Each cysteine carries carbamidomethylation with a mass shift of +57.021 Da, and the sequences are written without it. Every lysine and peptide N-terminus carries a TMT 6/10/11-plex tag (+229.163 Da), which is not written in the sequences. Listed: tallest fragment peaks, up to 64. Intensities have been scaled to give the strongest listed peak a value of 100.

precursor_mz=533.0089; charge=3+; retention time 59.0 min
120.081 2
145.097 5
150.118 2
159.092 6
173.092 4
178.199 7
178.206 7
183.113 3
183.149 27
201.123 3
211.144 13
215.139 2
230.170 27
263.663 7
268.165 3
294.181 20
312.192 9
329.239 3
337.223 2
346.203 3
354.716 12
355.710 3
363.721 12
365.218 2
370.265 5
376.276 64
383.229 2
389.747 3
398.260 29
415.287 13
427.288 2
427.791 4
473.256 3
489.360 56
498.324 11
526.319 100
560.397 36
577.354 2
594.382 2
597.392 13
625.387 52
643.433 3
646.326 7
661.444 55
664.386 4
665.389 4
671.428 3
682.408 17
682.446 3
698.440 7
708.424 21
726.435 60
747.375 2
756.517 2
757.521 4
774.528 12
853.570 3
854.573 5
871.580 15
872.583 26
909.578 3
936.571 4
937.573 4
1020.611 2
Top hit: PAQVTPLTALK [secure]
Molecular formula: C68[13C]8H131N15[15N]2O19; Calculated monoisotopic mass: 1596.0016 Da; Precursor error: +2.0 ppm; Share of listed intensity explained: 79%; Cleavages seen: 9 of 10; Neutral mass: 1596.005 Da; Order not shown by the fragments: P1-A2
Identified fragments:
120.081 2 n/a
145.097 5 internal TA-CO
150.118 2 n/a
159.092 6 n/a
173.092 4 internal TA
178.199 7 n/a
178.206 7 n/a
183.113 3 internal VT-H2O
183.149 27 internal PL-CO
201.123 3 internal VT
211.144 13 internal PL
215.139 2 internal LT
230.170 27 intact tag
263.663 7 n/a
268.165 3 n/a
294.181 20 internal TPL-H2O
312.192 9 internal TPL
329.239 3 n/a
337.223 2 n/a
346.203 3 n/a
354.716 12 n/a
355.710 3 n/a
363.721 12 n/a
365.218 2 n/a
370.265 5 a2
376.276 64 y1
383.229 2 internal PLTA
389.747 3 n/a
398.260 29 b2
415.287 13 n/a
427.288 2 y6-H2O++
427.791 4 n/a
473.256 3 n/a
489.360 56 y2
498.324 11 a3
526.319 100 b3
560.397 36 y3
577.354 2 n/a
594.382 2 n/a
597.392 13 a4
625.387 52 b4
643.433 3 y4-H2O
646.326 7 n/a
661.444 55 y4
664.386 4 n/a
665.389 4 n/a
671.428 3 n/a
682.408 17 n/a
682.446 3 n/a
698.440 7 a5
708.424 21 b5-H2O
726.435 60 b5
747.375 2 n/a
756.517 2 y5-H2O
757.521 4 n/a
774.528 12 y5
853.570 3 y6-H2O
854.573 5 n/a
871.580 15 y6
872.583 26 n/a
909.578 3 n/a
936.571 4 b7
937.573 4 b7 isotope
1020.611 2 n/a

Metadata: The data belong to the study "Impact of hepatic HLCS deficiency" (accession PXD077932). organism=Mus musculus. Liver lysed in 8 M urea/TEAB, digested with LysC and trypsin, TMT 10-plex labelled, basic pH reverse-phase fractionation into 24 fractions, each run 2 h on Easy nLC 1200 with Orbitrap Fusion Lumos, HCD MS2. Recorded for this sample: run type: fraction series; material: liver; genotype: Hlcs floxed; time: 24 h fasted; tmt mix: eGFP-injected control and iCre-injected Hlcs liver knockout; fraction: 11. The digest was prepared with trypsin. The fragmentation method was HCD, and the measurements were made on Orbitrap Fusion Lumos.